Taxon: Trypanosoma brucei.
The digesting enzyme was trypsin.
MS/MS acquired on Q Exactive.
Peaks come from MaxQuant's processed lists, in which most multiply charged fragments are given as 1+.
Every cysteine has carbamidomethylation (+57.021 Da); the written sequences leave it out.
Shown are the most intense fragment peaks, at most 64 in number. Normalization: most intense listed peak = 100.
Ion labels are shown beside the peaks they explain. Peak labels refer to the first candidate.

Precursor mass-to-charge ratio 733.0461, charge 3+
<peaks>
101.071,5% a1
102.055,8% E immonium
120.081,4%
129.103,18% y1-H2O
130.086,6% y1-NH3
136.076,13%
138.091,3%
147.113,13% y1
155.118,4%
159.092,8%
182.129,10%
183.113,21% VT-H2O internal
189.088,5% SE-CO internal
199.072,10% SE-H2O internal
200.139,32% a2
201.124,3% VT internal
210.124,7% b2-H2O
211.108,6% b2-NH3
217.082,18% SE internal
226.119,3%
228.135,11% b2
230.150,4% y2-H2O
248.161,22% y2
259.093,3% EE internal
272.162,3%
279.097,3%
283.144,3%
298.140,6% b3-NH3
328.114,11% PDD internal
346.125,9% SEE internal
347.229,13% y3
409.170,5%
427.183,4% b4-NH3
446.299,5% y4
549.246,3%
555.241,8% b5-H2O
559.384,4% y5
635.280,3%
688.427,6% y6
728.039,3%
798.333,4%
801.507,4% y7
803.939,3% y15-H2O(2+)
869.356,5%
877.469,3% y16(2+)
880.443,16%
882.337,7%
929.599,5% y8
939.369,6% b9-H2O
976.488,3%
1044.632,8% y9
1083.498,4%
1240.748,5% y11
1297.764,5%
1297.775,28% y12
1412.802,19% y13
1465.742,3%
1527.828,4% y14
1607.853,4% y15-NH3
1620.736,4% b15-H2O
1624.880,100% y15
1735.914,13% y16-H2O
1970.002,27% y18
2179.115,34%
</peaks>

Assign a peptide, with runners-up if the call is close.
QVSEEPDDGPVDKIEIVVTK (99%)